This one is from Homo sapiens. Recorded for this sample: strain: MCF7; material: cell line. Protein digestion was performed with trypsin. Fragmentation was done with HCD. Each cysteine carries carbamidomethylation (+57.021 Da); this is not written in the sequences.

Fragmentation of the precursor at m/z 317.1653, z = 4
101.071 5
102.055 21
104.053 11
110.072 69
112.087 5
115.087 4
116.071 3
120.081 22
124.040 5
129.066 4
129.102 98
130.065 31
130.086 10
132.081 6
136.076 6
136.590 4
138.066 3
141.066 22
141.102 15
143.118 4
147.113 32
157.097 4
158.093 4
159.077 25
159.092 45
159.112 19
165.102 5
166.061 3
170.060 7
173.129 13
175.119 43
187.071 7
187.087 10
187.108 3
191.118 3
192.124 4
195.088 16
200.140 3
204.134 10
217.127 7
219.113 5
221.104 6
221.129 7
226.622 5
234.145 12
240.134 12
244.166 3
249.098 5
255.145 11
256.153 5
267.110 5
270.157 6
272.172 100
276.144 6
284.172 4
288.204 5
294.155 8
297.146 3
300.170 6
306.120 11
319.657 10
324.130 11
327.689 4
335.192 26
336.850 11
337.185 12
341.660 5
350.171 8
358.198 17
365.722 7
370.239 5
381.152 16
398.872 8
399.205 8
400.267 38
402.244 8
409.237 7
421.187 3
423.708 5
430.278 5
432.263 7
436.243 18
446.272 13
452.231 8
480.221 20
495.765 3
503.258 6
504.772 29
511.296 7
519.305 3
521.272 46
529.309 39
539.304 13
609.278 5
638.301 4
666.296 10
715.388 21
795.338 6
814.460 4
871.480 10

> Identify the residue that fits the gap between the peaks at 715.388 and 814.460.
The gap is 99.072, which matches valine (V), residue mass 99.068.

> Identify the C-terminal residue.
Arginine (R).

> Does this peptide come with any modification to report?
No, none to report.

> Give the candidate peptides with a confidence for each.
AGEHGVWEKPR [99%]

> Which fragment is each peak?
272.172,y2
110.072,imm H
159.092,imm W
175.119,y1
529.309,y4
400.267,y3
504.772,y8++
715.388,y5
102.055,imm E
436.243,y7++
358.198,y5++
381.152,internal-GEHG
337.185,y8+++ isotope
324.130,internal-GEH
306.120,internal-GEH-H2O
336.850,y8+++
255.145,y2-NH3
871.480,y7
294.155,internal-HGV
399.205,y10+++ isotope
398.872,y10+++
511.296,y4-H2O
256.153,y4-H2O++
112.087,imm R-NH3
101.071,a2
814.460,y6
129.066,b2
158.093,y1-NH3
136.590,y2++
192.124,y3-NH3++
495.765,y8-H2O++

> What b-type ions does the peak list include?
b2.

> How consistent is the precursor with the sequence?
Referenced to the computed m/z of 317.1651, the error is +0.7 ppm.

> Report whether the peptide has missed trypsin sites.
None were missed.